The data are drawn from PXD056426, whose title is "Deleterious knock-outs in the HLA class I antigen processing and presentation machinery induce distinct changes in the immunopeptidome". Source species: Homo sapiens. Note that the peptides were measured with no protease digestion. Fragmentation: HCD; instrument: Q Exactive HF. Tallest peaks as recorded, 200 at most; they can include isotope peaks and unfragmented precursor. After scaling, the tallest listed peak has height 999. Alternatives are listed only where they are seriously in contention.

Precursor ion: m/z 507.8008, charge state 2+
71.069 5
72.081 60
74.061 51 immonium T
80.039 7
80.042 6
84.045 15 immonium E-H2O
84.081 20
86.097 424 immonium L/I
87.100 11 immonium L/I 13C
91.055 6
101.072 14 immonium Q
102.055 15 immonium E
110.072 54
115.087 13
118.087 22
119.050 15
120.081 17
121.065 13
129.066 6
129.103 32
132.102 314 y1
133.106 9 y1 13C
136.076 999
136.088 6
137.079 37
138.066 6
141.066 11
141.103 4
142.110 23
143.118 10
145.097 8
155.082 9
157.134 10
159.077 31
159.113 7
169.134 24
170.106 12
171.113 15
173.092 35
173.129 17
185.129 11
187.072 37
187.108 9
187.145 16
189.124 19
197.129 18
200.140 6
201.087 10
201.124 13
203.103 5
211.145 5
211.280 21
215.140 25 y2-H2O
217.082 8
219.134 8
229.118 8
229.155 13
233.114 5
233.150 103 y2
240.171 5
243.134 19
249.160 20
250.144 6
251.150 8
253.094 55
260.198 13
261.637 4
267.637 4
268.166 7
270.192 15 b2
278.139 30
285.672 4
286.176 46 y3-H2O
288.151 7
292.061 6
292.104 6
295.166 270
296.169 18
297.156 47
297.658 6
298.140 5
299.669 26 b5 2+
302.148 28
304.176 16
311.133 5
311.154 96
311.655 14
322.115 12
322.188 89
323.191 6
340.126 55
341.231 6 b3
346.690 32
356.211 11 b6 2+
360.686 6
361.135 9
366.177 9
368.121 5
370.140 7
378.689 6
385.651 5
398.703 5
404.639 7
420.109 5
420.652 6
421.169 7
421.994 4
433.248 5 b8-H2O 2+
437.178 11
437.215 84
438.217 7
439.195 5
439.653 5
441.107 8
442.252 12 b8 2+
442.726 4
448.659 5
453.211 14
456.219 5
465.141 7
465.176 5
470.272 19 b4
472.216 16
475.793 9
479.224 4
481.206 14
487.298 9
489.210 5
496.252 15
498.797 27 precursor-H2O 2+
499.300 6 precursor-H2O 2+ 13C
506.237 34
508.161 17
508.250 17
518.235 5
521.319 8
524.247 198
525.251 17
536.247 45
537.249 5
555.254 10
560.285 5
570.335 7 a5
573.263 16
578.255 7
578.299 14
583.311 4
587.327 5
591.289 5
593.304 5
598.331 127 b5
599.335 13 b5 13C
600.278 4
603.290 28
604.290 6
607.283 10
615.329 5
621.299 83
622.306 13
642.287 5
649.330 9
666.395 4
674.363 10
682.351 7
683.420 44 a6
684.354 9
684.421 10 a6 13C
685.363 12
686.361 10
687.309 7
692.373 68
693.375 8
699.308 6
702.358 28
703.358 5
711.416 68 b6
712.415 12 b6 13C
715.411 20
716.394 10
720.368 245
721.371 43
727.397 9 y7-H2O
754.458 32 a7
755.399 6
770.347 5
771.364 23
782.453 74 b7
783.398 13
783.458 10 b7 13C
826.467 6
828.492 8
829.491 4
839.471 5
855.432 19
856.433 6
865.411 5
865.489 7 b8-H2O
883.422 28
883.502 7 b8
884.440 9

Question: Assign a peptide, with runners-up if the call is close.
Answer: RLAEQIATL
Match probability: 0.99

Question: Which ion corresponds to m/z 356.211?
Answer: m/z 356.211 corresponds to b6 2+, i.e. the first 6 residues (RLAEQI), charge 2+.

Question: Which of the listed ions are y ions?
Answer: y1 and y2.

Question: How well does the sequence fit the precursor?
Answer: The computed m/z is 507.8007; the error is therefore +0.1 ppm.

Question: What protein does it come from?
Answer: Syntaxin-binding protein 1 (STXBP1, P61764), residues 171 to 179.